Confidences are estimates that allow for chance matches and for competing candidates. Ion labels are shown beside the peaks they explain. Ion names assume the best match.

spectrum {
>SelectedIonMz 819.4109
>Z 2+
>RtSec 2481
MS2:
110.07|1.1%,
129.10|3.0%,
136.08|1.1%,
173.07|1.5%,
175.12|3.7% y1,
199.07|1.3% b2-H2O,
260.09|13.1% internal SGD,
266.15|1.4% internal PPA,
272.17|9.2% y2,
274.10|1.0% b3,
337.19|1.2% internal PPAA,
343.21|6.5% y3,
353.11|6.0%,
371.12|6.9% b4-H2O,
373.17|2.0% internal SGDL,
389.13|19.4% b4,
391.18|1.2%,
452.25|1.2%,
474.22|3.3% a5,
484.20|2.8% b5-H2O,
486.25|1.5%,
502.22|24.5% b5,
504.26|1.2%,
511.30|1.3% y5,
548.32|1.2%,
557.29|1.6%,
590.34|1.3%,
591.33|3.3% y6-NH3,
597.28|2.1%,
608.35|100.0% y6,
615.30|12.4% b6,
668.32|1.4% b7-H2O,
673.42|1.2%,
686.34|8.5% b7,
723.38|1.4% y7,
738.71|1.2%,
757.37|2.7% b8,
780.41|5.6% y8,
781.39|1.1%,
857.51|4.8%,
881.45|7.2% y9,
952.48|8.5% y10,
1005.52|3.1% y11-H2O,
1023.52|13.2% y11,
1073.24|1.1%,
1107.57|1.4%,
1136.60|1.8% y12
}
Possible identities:
- (+42.01)-SSGDLLAATGDPPAAPR	99%
Modifications: acetylation on the N-terminus; Molecular formula: C69H112N20O26; Calculated mass: 1636.8057 Da; Mass error: +1.0 ppm; Explained intensity: 88%; Bonds covered: 13 of 16; Protein: Regulator of G-protein signaling 3 (RGS3, P49796); Residues: 835-851; Taxon: Homo sapiens; Observed mass: 1636.807 Da

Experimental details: Sample organism: Homo sapiens. Fragmentation was done with HCD.